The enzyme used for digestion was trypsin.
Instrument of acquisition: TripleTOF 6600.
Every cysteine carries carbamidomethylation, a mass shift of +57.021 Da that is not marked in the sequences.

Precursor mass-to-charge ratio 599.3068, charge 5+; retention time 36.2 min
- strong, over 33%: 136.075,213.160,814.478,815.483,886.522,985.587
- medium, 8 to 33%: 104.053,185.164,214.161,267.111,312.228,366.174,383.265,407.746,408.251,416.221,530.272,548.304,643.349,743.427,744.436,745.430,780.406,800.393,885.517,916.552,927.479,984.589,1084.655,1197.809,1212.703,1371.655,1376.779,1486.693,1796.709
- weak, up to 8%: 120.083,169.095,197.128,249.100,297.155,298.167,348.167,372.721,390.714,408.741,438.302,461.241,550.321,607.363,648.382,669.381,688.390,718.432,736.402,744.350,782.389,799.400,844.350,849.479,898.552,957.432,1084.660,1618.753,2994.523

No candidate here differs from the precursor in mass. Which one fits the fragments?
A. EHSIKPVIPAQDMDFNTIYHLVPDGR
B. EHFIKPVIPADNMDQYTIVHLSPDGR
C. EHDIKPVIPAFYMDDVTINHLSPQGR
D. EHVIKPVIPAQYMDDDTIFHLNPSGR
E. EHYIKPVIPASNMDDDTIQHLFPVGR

Answer: D
Matched b and y ions per candidate: 2 for A, 1 for B, 1 for C, 15 for D and 1 for E.

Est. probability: 99%
Fragment ions:
104.053: Imm-M
120.083: Imm-F
136.075: Imm-Y
249.100: b2-H2O+
267.111: b2+
297.155: int PAQ
348.167: b3-H2O+
366.174: b3+
390.714: y7++
416.221: y4+
530.272: y5+
607.363: b5+
643.349: y6+
688.390: b12++
780.406: y7+
898.552: b8-H2O+
916.552: b8+
927.479: y8+
1084.655: b10+
1212.703: b11+
1371.655: y12+
1486.693: y13+